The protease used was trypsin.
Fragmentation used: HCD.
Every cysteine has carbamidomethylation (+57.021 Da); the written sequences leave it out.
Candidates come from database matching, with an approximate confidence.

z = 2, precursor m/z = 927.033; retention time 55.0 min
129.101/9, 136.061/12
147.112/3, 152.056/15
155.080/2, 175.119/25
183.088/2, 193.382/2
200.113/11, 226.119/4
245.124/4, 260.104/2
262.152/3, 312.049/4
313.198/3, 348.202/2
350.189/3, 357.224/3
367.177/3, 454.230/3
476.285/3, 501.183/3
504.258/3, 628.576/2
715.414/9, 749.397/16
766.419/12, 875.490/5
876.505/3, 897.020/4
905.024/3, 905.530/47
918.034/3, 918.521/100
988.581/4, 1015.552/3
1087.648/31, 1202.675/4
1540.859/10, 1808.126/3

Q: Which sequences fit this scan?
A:
1. (carb)-RLPGAIDVIGQTITISR	0.99

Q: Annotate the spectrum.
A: {"int. PG": 155.080, "y_1": 175.119, "b_1": 200.113, "int. PGA": 226.119, "y_2-17": 245.124, "y_2": 262.152, "b_2": 313.198, "y_3-18": 357.224, "int. PGAID": 454.230, "y_4": 476.285, "b_7-17": 749.397, "b_7": 766.419, "y_8": 875.490, "precursor-18^2": 918.034, "precursor-17^2": 918.521, "y_9": 988.581, "y_10": 1087.648, "y_11": 1202.675, "y_15": 1540.859}